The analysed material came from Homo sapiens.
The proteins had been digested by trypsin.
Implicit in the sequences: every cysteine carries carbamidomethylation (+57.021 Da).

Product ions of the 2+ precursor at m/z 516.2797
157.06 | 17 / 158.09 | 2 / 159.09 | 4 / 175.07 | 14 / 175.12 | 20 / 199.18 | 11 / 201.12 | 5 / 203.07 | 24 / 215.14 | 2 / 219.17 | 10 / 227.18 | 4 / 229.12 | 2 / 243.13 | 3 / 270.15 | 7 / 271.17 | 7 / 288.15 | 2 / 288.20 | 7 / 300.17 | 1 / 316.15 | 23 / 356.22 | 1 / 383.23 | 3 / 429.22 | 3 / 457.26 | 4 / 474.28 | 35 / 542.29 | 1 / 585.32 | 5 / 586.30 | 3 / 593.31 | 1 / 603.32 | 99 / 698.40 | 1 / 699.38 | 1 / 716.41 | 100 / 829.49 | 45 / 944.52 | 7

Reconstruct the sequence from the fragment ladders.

Precursor m/z 516.2797, charge 2+, neutral mass 1030.545 Da.

y ions: C-terminus first, starting mass water plus a proton (19.018):
y1 175.12: +156.10 = R
y2 288.20: +113.08 = L/I
y3 474.28: +186.08 = W
y4 603.32: +129.04 = E
y5 716.41: +113.09 = L/I
y6 829.49: +113.08 = L/I
y7 944.52: +115.03 = D
Interval from the last y ion to the full peptide (MH+): 87.03 = S

The b ladder begins at 1.007 (a proton) and is read from the N-terminus:
b2 203.07: +202.06 = tentatively A + M, or D + S, order unknown
b3 316.15: +113.08 = L/I

Spectrum assigned to SDLLEWIR (calc. 1030.545 Da). The masses do not tell L from I, so that choice is not read from the ladders.

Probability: 99%
Fragment ions: {"y(1)-NH3": 158.09, "immonium W": 159.09, "a(2)": 175.07, "y(1)": 175.12, "int. LL-CO": 199.18, "int. DL-CO": 201.12, "b(2)": 203.07, "int. LE-CO": 215.14, "int. LL": 227.18, "int. DL": 229.12, "int. LE": 243.13, "y(2)-NH3": 271.17, "a(3)": 288.15, "y(2)": 288.20, "int. WI": 300.17, "b(3)": 316.15, "int. LLE": 356.22, "int. LEW": 429.22, "y(3)-NH3": 457.26, "y(3)": 474.28, "int. LLEW": 542.29, "y(4)-H2O": 585.32, "y(4)-NH3": 586.30, "y(4)": 603.32, "y(5)-H2O": 698.40, "y(5)-NH3": 699.38, "y(5)": 716.41, "y(6)": 829.49, "y(7)": 944.52}